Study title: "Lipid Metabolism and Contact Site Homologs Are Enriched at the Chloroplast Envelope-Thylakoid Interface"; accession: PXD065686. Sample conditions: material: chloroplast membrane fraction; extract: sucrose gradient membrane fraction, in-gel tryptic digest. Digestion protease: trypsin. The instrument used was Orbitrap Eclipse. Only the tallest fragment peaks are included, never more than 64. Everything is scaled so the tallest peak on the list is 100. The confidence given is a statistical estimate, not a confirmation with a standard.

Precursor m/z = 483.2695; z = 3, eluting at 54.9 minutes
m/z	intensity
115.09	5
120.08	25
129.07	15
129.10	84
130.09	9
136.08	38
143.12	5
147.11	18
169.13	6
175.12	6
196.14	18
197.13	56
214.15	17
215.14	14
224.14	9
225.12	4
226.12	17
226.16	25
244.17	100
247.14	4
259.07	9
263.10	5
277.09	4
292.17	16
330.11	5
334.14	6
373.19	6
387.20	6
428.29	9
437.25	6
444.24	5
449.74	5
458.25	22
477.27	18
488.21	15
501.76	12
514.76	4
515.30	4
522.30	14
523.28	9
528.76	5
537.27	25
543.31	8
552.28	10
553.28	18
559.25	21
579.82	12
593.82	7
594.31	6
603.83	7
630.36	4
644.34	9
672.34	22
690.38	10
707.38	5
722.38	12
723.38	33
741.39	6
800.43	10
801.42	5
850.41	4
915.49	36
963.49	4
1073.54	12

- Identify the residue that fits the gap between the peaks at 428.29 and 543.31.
  The gap amounts to 115.02; the matching residue is aspartate (D) at residue mass 115.03.

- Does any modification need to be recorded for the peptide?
  No, none to report.

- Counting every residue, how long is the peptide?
  It contains 12 residues.

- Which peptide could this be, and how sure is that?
  QIYKPQFDAIPK (prob. 99%)

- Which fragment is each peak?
  120.08  F immonium
129.10  y1-H2O
130.09  y1-NH3
136.08  Y immonium
147.11  y1
214.15  a2
224.14  b2-H2O
225.12  b2-NH3
226.12  int. PQ
226.16  y2-H2O
244.17  y2
263.10  int. FD
292.17  int. YK
334.14  int. FDA
373.19  int. PQF
387.20  b3-H2O
428.29  y4
444.24  b7-H2O++
449.74  y8-NH3++
458.25  y8++
477.27  prec-H2O+++
488.21  int. PQFD
501.76  b8-H2O++
515.30  b4-H2O
522.30  y9++
537.27  b9-H2O++
543.31  y5
559.25  int. PQFDA
593.82  b10-H2O++
594.31  b10-NH3++
603.83  y10++
630.36  b5
672.34  int. PQFDAI
690.38  y6
741.39  b6-NH3
800.43  y7-H2O
801.42  y7-NH3
915.49  y8
1073.54  b9-H2O

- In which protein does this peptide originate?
  16S rRNA processing protein RimM (KIW84_071706, A0A9D4ZU32, Pisum sativum), residues 674 to 685.